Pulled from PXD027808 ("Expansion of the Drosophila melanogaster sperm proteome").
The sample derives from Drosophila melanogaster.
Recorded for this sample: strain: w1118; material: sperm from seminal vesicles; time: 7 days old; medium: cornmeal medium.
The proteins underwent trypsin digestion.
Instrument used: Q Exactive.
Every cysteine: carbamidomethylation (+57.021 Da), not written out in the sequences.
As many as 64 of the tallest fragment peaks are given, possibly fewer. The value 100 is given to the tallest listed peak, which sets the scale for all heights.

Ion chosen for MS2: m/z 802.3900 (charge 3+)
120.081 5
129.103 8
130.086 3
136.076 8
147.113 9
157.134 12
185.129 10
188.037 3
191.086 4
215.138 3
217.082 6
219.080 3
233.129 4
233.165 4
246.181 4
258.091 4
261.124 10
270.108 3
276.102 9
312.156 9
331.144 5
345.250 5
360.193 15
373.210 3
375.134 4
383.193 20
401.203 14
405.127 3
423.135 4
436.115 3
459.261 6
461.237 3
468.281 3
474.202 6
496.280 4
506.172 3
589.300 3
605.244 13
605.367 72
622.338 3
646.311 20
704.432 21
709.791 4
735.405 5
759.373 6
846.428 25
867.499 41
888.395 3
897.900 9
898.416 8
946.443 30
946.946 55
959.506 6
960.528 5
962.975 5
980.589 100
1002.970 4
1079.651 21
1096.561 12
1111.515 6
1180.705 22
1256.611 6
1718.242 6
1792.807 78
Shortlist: {"LADTIVGMSNFCHISLGQGQEK": "99%"}
Molecular formula: C102H165N29O34S2; Monoisotopic mass: 2404.1515 Da; Precursor mass error: -1.4 ppm; Order not shown by the fragments: L1-A2, D3-T4, G7-S9, N10-F11, S15-L16, G19-E21
Explained peaks: y1 at 147.11; y4 at 461.24; y5 at 589.30; y6 at 646.31; y8 at 846.43; y9 at 959.51; y10 at 1096.56; y11 at 1256.61; y13++ at 759.37; y16 at 1792.81; y17++ at 946.44; y18++ at 1002.97; b2 at 185.13; b4 at 401.20; y1-H2O at 129.10; y1-NH3 at 130.09; y16-NH3++ at 888.40; b4-H2O at 383.19; b5-H2O at 496.28; a2 at 157.13; a4 at 373.21; GMS-H2O internal at 258.09; GMS internal at 276.10; Imm-F at 120.08; y17++ iso1 at 946.95